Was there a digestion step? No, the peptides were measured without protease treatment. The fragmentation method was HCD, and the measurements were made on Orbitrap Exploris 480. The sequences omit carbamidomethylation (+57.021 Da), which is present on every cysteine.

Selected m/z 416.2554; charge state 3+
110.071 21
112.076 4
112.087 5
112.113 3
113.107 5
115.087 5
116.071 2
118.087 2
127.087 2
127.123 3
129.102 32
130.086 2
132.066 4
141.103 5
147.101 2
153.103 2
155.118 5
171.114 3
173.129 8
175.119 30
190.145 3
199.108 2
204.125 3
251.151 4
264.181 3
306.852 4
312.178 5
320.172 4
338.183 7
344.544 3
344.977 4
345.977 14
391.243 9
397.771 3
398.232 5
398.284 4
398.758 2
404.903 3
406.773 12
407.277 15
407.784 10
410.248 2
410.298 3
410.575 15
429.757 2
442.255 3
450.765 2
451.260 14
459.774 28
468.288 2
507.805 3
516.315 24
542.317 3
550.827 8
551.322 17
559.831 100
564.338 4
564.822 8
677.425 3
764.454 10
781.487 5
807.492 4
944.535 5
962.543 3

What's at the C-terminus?
Arginine (R).

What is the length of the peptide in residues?
It contains 10 residues.

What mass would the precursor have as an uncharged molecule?
1245.744 Da, i.e. (m/z − 1.00728) × 3.

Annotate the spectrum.
y1 +R at 175.119, y2 +H at 312.178, y6 at 781.487, y6²⁺ at 391.243, y7²⁺ +H at 459.774, y7³⁺ at 306.852, y8²⁺ +L at 516.315, y8³⁺ at 344.544, y9²⁺ +S at 559.831, y4-NH3 at 564.338, y5-NH3 at 677.425, y6-NH3 at 764.454, y7-H2O²⁺ at 450.765, y8-NH3²⁺ at 507.805, y9-H2O²⁺ at 550.827, y9-NH3²⁺ at 551.322, b2-NH3 at 199.108, prec-H2O³⁺ at 410.248, prec-NH3³⁺ at 410.575, int. LH at 251.151, int. SLH-H2O at 320.172, int. SLH at 338.183, imm. H at 110.071, imm. R-NH3 at 112.087

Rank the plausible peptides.
KSLHSIIRHR (near certain, 99%)